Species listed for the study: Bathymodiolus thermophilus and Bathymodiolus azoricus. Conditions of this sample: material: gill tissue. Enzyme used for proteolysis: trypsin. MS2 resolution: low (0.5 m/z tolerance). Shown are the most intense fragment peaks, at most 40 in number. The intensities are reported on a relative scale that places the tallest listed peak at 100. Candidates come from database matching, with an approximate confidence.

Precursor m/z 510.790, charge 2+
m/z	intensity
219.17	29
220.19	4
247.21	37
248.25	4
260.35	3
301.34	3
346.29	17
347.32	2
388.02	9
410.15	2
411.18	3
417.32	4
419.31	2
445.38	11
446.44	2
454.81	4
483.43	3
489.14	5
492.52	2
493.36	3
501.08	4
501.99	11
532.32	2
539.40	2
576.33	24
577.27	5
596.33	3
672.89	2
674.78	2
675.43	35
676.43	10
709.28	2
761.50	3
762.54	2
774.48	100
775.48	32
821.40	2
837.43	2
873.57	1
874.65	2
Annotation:
  219.17 a2
  247.21 b2
  260.35 y2
  346.29 b3
  388.02 y7²⁺
  417.32 a4
  445.38 b4
  446.44 b4 13C
  501.99 p-H2O²⁺
  532.32 b5
  576.33 y5
  577.27 y5 13C
  675.43 y6
  676.43 y6 13C
  761.50 b7
  774.48 y7
  775.48 y7 13C
  874.65 b8
Proposed sequence: FVVVSNDLK 0.99
Elemental formula: C47H77N11O14 | Explained intensity: 86% | Backbone bonds with an ion: 6 of 8 | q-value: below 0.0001